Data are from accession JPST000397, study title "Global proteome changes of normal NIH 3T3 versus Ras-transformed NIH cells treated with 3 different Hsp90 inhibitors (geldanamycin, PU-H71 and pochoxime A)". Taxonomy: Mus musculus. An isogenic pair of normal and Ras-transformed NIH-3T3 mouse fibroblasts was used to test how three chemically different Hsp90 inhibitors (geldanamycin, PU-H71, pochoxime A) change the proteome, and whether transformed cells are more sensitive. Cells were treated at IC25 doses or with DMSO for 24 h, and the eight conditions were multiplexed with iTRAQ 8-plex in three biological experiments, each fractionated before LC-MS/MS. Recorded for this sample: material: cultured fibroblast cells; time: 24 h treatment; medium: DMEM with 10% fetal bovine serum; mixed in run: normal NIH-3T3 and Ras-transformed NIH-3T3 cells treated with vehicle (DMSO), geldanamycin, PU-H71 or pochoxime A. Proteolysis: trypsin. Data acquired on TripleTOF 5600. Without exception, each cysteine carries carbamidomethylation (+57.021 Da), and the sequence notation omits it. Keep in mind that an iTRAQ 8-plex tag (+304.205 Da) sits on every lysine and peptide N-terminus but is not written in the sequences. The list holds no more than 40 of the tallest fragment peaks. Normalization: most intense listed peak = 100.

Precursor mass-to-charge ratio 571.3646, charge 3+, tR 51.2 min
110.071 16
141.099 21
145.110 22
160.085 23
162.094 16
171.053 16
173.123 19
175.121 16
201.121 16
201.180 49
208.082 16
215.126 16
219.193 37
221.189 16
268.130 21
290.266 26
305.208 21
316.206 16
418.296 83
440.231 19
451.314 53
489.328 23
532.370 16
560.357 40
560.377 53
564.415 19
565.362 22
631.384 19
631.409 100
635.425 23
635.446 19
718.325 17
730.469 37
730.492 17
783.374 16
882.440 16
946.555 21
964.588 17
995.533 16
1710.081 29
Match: LAAAVFSLAIK (confidence 99%)
Formula: C67[13C]14H138N18[15N]2O19; Share of listed intensity explained: 42%; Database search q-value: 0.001; From protein: Outer mitochondrial transmembrane helix translocase (Atad1, Q9D5T0); Location: 173-183; Protein's organism: Mus musculus
What each peak is:
b_1 418.296
y_1 451.314
b_2 489.328
a_3 532.370
b_3 560.377
parent-H2O^3 565.362
b_4 631.409
y_3 635.446
b_5 730.469
b_7-H2O 946.555
b_7 964.588